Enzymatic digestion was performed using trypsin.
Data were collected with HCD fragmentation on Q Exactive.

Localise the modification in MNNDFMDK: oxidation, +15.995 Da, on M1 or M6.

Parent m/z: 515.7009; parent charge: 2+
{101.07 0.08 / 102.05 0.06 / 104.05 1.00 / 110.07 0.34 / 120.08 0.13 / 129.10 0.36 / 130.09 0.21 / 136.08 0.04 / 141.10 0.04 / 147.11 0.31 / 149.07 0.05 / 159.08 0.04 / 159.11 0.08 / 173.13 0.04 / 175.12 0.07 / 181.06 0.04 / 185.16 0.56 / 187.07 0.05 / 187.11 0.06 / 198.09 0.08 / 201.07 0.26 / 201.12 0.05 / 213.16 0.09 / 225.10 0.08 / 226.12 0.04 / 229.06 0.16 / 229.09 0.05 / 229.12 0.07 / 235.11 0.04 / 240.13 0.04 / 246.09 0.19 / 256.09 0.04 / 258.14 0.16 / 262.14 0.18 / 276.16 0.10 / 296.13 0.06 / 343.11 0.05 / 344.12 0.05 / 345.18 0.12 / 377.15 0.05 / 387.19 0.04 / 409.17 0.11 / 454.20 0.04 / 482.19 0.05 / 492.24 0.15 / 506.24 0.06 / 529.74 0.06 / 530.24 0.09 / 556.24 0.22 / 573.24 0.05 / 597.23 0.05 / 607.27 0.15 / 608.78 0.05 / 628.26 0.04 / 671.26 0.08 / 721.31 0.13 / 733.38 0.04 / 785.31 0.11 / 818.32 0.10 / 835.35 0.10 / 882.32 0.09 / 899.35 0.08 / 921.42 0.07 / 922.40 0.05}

b2 at 246.09, y4 at 556.24 and y6 at 785.31 will fit M6 but will not fit M1. The modification is placed on M6, which gives MNNDFM(+15.99)DK.

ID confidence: near certain, 99%
Matched peaks:
104.05  imm. M
120.08  imm. F
129.10  y1-H2O
130.09  y1-NH3
147.11  y1
229.06  b2-NH3
246.09  b2
262.14  y2
343.11  b3-NH3
344.12  internal NND
345.18  y3-CH4SO
377.15  internal NDF
409.17  y3
492.24  y4-CH4SO
556.24  y4
607.27  y5-CH4SO
671.26  y5
721.31  y6-CH4SO
785.31  y6
835.35  y7-CH4SO
882.32  y7-NH3
899.35  y7